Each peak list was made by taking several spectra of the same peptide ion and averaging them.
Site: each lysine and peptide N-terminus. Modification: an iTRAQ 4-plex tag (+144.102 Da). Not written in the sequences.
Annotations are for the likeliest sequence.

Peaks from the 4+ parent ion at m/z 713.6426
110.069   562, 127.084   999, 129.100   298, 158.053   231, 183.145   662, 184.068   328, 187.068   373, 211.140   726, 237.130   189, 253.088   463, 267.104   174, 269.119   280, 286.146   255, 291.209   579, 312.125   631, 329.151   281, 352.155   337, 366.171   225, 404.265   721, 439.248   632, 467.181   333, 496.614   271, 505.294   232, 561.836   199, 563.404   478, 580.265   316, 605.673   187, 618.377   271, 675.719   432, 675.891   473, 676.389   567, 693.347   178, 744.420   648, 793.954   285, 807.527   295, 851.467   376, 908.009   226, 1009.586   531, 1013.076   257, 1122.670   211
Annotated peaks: [(291.21, "y1"), (563.40, "y2"), (807.53, "y4"), (404.27, "y4(2+)"), (1009.59, "y6"), (505.29, "y6(2+)"), (1122.67, "y7"), (561.84, "y7(2+)"), (618.38, "y8(2+)"), (675.89, "y9(2+)"), (744.42, "y10(2+)"), (496.61, "y10(3+)"), (793.95, "y11(2+)"), (851.47, "y12(2+)"), (908.01, "y13(2+)"), (605.67, "y13(3+)"), (1013.08, "y15(2+)"), (675.72, "y15(3+)"), (183.15, "internal-PL-28"), (187.07, "internal-GE"), (211.14, "internal-PL"), (237.13, "internal-VH"), (253.09, "internal-HD"), (352.16, "internal-DVH"), (366.17, "internal-HDL"), (439.25, "internal-PLID"), (467.18, "internal-DVHD"), (110.07, "immonium H"), (676.39, "y9(2+) isotope")]
Likeliest peptide: KGS(+79.97)GEPLIDVHDLISDMIKK
P(correct): 99%
Modified residues: phosphorylation on S3; Order not fixed by the main ion series: K1-E5, P6-L7, S15-D16, M17-I18

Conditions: The sample was taken from Plasmodium falciparum. Fragmented using HCD.